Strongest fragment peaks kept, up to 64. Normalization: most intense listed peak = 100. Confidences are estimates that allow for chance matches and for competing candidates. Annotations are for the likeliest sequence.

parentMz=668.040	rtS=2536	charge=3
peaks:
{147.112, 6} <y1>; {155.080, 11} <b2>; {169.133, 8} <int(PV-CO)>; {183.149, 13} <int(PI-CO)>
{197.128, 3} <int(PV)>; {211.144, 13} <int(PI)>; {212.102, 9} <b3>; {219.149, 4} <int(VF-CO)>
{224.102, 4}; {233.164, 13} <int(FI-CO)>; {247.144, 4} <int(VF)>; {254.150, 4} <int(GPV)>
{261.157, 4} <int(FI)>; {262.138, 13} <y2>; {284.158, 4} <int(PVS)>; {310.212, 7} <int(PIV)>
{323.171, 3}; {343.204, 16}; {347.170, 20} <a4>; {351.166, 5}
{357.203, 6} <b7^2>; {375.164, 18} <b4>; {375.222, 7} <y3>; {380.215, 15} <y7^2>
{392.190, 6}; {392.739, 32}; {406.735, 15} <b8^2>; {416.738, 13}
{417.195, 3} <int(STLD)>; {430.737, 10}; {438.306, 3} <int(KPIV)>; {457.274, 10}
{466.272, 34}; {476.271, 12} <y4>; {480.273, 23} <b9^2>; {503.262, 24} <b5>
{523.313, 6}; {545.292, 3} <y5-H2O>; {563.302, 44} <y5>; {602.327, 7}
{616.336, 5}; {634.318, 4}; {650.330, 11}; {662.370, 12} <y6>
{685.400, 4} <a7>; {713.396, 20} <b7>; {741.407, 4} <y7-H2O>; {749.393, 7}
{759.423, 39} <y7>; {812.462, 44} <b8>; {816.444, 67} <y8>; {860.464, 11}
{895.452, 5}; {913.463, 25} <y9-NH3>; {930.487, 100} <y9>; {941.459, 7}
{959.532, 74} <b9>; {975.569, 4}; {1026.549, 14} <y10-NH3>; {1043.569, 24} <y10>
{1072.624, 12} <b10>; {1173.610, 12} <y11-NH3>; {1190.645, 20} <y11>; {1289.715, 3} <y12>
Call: PGGYKPIVFINGPVSTLDK, 0.99
Modifications: none; Intensity explained: 80%; Bond coverage: 16 of 18; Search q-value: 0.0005; Neutral mass: 2001.098 Da; Order not fixed by the main ion series: P1-G2, P6-I7

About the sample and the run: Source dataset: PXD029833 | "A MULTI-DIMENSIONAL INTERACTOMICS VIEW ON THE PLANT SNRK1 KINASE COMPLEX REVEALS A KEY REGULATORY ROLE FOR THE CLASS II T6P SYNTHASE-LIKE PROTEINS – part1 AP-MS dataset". The sample was taken from Arabidopsis thaliana. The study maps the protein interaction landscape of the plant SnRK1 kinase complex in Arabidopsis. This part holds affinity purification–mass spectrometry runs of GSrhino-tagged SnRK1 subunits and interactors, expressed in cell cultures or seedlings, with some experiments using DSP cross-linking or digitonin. The protease used was trypsin.